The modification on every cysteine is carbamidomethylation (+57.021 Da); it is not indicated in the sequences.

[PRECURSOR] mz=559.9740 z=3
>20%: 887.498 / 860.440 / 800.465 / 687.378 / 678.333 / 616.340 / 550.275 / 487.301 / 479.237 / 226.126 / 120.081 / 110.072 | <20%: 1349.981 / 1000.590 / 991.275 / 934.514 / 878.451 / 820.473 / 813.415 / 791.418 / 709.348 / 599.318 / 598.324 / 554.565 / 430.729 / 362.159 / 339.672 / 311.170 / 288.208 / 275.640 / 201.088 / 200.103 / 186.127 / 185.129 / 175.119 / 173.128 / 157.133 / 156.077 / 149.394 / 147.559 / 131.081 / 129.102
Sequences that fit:
  HQNVAQLSLAEAQLR (confidence 0.99)
Chemical formula: C71H120N24O23
Bonds covered: 10 of 14
Protein match: Fermitin family homolog 3 (FERMT3, Q86UX7)
Location: 528-542
Species: Homo sapiens
Precursor neutral mass: 1676.900 Da
Peptide ends: one end was not made by the enzyme
Residues the ladder does not order: H1-V4, A12-Q13
Assigned peaks:
687.378  y6
678.333  b6
550.275  b5
616.340  y5
800.465  y7
887.498  y8
487.301  y4
479.237  b4
860.440  b8-18
110.072  immonium H
275.640  b5(2+)
175.119  y1
201.088  int(AE)
1000.590  y9
791.418  b7
878.451  b8
157.133  int(LA-28)
339.672  b6(2+)
288.208  y2
185.129  int(LA)
599.318  y5-17
430.729  b8-18(2+)
200.103  int(AQ)
362.159  b3-18

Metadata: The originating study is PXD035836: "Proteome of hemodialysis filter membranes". Source organism: Homo sapiens. Sample details: material: hemodialysis membrane eluate; clinical group: end stage renal disease; treatment: hemodialysis; extract: chaotropic buffer elution; time: day 5; method: Orbitrap Exploris 480 with FAIMS. Cleavage enzyme: trypsin. Fragmentation technique: HCD.